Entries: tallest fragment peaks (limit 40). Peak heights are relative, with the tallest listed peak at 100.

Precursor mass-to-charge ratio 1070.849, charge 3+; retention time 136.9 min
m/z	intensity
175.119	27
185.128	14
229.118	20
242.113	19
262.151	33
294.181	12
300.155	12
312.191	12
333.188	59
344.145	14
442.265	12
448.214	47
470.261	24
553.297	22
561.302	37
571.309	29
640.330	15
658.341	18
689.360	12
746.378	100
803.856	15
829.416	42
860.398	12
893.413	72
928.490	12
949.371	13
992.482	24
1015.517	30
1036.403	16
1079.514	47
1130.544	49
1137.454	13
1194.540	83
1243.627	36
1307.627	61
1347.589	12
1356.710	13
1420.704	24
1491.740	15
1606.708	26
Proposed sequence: ATSPLTSSTSDSQDLDLAILDSVM(ox)GQLDASR
Est. probability: 0.99
Calculated monoisotopic mass: 3209.5245 Da | Explained intensity: 93% | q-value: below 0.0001 | Protein match: Aminopeptidase NAALADL1 (Naaladl1, Q7M758) | Protein positions: 31-61 | Taxon: Mus musculus | Precursor neutral mass: 3209.525 Da | Order not fixed by the main ion series: A1-L5, S8-D16
Fragment assignments:
m/z 175.119: y1
m/z 185.128: int(LA)
m/z 229.118: int(DL)
m/z 242.113: b3-H2O
m/z 262.151: y2
m/z 294.181: int(PLT-H2O)
m/z 300.155: int(DLA)
m/z 312.191: int(PLT)
m/z 333.188: y3
m/z 344.145: int(DLD)
m/z 442.265: a5
m/z 448.214: y4
m/z 470.261: b5
m/z 553.297: b6-H2O
m/z 561.302: y5
m/z 571.309: b6
m/z 640.330: b7-H2O
m/z 658.341: b7
m/z 689.360: y6
m/z 746.378: y7
m/z 829.416: y8-CH4SO
m/z 893.413: y8
m/z 928.490: y9-CH4SO
m/z 992.482: y9
m/z 1015.517: y10-CH4SO
m/z 1079.514: y10
m/z 1130.544: y21-H2O²⁺
m/z 1194.540: y11
m/z 1243.627: y12-CH4SO
m/z 1307.627: y12
m/z 1356.710: y13-CH4SO
m/z 1420.704: y13
m/z 1491.740: y14
m/z 1606.708: b16

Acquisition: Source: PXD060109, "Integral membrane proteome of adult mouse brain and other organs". The sample comes from Mus musculus. The sample: genotype: wild type; material: intestine; extract: integral membrane fraction (carbonate-extracted); time: adult. Digestion enzyme: trypsin.